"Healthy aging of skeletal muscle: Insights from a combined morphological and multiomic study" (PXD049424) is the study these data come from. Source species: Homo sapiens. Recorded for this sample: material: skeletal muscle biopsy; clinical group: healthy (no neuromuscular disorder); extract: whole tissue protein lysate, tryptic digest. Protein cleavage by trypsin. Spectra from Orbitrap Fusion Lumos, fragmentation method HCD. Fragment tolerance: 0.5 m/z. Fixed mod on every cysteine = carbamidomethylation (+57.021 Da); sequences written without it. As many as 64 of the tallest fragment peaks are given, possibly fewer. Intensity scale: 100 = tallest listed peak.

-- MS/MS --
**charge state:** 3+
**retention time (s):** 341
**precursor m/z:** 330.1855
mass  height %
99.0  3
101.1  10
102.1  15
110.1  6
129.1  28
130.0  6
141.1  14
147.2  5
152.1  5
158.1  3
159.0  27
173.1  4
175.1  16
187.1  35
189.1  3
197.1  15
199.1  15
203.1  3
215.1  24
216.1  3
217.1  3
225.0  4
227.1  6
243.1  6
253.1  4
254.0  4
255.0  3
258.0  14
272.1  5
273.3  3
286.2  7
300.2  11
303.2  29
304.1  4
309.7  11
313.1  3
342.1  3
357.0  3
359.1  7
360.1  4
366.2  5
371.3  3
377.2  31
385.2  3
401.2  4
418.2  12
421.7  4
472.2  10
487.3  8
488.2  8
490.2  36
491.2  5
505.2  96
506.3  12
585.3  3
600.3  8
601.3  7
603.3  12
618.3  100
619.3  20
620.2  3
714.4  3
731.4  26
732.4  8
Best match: AGEILSDRK (confidence 0.99)
Modified residues: none; Chemical formula: C41H73N13O15; Matched intensity: 49%; Bonds covered: 6 of 8; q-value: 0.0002; Protein match: Nebulin (NEB, P20929); Location: 3896-3904; Observed mass: 987.535 Da; Residues whose order the peaks leave open: A1-E3
Annotation:
101.1,a2
129.1,b2 or y1-H2O
147.2,y1
253.1,y4^2
258.0,b3
303.2,y2
309.7,y5^2
366.2,y6^2
401.2,y3-NH3
418.2,y3
488.2,y4-NH3
505.2,y4
506.3,y4 iso1
618.3,y5
619.3,y5 iso1
731.4,y6
732.4,y6 iso1